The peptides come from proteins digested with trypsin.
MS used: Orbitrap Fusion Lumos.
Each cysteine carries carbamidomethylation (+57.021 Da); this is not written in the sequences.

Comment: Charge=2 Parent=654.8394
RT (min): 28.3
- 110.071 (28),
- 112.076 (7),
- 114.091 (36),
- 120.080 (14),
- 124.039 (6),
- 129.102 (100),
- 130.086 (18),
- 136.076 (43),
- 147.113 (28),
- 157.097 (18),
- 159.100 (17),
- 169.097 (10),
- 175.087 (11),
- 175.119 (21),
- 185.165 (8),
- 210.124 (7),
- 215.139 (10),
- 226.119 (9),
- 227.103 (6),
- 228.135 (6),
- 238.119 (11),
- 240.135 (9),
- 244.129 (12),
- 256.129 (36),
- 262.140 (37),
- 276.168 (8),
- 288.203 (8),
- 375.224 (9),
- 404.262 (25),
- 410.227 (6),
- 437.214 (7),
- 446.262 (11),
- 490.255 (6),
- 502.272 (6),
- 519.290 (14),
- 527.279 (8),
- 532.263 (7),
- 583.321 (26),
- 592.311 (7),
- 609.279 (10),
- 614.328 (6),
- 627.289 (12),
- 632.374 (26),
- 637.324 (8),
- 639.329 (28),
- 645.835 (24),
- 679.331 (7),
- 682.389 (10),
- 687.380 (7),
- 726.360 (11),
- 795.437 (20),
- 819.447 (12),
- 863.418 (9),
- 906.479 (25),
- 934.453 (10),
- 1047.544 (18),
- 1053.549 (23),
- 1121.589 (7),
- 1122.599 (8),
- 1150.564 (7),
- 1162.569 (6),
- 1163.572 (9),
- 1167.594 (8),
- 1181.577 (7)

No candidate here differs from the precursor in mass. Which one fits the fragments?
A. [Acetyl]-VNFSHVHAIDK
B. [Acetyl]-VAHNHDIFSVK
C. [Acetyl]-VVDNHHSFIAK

Final answer: A, [Acetyl]-VNFSHVHAIDK.

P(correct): 90%
What each peak is: y1-H2O 129.102; y2 262.140; a1 114.091; b2 256.129; y1 147.113; imm H 110.071; y5 583.321; y8 906.479; p-H2O++ 645.835; y9 1053.549; b9 1047.544; y1-NH3 130.086; imm F 120.080; b5 627.289; y2-H2O 244.129; y7 819.447; y4 446.262; b6 726.360; b2-H2O 238.119; y6 682.389; b5-H2O 609.279; b8 934.453; b7 863.418; b10 isotope 1163.572; y3 375.224; y9++ 527.279; y10 1167.594; internal HAID 437.214; y10-NH3 1150.564; a2 228.135; y7++ 410.227; b10 1162.569